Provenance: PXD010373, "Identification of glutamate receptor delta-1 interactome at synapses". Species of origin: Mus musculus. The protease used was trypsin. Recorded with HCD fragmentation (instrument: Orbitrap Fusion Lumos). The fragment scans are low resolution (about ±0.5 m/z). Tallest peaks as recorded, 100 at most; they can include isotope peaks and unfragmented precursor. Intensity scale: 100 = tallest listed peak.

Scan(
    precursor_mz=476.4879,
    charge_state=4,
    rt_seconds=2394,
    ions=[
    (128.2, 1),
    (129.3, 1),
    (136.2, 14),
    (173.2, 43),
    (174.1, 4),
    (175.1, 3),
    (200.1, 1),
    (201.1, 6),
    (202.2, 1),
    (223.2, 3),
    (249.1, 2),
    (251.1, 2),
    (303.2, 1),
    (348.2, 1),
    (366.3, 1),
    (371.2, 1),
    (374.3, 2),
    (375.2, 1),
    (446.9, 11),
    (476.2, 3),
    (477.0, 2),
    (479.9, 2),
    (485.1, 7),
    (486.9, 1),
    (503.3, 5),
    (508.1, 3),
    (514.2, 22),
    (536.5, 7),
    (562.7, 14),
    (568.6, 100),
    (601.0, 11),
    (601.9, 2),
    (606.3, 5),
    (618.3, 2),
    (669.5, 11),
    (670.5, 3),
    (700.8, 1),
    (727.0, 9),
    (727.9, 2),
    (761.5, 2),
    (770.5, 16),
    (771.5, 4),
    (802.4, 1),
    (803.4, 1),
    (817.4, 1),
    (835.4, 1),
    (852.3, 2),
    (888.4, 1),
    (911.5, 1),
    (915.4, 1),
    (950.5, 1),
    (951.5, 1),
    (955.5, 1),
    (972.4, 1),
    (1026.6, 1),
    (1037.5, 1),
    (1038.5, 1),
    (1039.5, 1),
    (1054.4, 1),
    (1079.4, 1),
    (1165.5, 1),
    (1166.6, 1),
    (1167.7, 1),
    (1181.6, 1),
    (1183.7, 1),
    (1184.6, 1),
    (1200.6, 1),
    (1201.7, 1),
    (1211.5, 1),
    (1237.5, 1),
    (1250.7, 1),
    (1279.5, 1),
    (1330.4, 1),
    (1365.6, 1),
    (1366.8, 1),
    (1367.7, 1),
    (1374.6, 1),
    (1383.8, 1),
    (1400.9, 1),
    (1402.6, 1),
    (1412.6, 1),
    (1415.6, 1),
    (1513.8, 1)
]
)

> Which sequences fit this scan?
{"SLYSDHELRALDEAQR": "confident"}

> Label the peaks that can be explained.
imm. Y = 136.2, a2 = 173.2, b2 = 201.1, y3 = 374.3, y3+i = 375.2, y11(3+) = 446.9, y4 = 503.3, y13(3+) = 514.2, y9(2+) = 536.5, y14-NH3(3+) or y14-H2O(3+) = 562.7, y14(3+) = 568.6, y10(2+) = 601.0, y15(3+) = 606.3, y5 = 618.3, y11(2+) = 669.5, y12(2+) = 727.0, y13(2+) = 770.5

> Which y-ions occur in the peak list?
y3, y4, y5, y9, y10, y11, y12, y13, y14 and y15.

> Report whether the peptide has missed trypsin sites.
It contains 1, located after R9.

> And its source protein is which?
Large ribosomal subunit protein mL46 (Mrpl46, Q9EQI8), residues 80 to 95.

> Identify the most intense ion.
mz=568.6; ion=y14(3+); description=the last 14 residues (YSDHELRALDEAQR), charge 3+